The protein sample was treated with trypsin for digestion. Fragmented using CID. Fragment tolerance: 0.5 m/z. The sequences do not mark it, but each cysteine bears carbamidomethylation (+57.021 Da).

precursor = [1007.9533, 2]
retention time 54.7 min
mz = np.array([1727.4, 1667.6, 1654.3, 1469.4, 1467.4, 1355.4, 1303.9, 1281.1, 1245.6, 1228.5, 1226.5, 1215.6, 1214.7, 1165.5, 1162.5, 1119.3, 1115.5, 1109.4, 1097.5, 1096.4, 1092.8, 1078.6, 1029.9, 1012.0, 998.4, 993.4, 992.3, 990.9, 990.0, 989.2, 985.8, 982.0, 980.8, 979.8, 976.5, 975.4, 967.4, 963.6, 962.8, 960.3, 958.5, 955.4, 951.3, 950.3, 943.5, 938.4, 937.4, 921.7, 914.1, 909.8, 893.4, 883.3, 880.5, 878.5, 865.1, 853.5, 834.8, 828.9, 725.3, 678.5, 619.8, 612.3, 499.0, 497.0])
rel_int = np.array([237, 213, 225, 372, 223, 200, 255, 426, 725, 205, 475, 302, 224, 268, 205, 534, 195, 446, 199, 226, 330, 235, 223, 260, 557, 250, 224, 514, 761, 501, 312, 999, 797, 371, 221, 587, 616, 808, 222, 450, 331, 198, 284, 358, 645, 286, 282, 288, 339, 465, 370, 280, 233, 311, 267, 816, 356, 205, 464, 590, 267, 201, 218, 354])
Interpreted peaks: 497.0 y4; 612.3 y5 +N(+0.98); 725.3 y6 +L; 853.5 y7 +Q; 1226.5 y10 +MEI; 1355.4 y11 +E; 678.5 y11^2; 1469.4 y12 +N; 1162.5 b10
Shortlist: {"MEGDLNEMEIQLN(+0.98)HANR": 0.60, "MEGDLNEMEIQLNHAN(+0.98)R": 0.10}
Neutral mass: 2013.892 Da